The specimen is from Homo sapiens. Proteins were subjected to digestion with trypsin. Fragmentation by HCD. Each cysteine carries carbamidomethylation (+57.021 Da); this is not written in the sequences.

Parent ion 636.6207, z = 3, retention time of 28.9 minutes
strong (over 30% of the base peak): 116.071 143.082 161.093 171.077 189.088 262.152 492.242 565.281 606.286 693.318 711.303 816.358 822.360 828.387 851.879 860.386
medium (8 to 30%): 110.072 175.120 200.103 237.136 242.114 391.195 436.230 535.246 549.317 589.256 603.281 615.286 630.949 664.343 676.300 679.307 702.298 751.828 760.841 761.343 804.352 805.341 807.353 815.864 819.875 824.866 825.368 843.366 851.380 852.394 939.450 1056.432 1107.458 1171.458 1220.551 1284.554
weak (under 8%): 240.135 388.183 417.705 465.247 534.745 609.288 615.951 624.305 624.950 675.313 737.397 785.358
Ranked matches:
- STAQVHLDSM[Oxidation]ESNTESR, probability 0.99
Molecular formula: C74H122N24O33S
Theoretical neutral mass: 1906.8327 Da
Matched intensity: 77%
From protein: Photoreceptor-specific nuclear receptor (NR2E3, Q9Y5X4)
Residues: 126-142
Residues the ladder does not order: S1-T2, H6-L7
Explained peaks: {"175.120": "y1", "262.152": "y2", "391.195": "y3", "492.242": "y4", "606.286": "y5", "693.318": "y6", "822.360": "y7", "1056.432": "y9", "1171.458": "y10", "711.303": "y12 2+", "760.841": "y13 2+", "824.866": "y14 2+", "860.386": "y15 2+", "189.088": "b2", "388.183": "b4", "737.397": "b7", "939.450": "b9", "589.256": "y5-NH3", "675.313": "y6-H2O", "804.352": "y7-H2O", "805.341": "y7-NH3", "1107.458": "y10-CH4SO", "1220.551": "y11-CH4SO", "679.307": "y12-CH4SO 2+", "702.298": "y12-H2O 2+", "751.828": "y13-H2O 2+", "815.864": "y14-H2O 2+", "816.358": "y14-NH3 2+", "828.387": "y15-CH4SO 2+", "851.380": "y15-H2O 2+", "851.879": "y15-NH3 2+", "171.077": "b2-H2O", "242.114": "b3-H2O", "534.745": "b10-H2O 2+", "161.093": "a2", "615.286": "precursor-CH4SO 3+", "630.949": "precursor-NH3 3+", "200.103": "AQ internal", "237.136": "VH internal", "436.230": "AQVH internal", "465.247": "VHLD internal", "110.072": "H immonium", "761.343": "y13 2+ 13C", "825.368": "y14 2+ 13C"}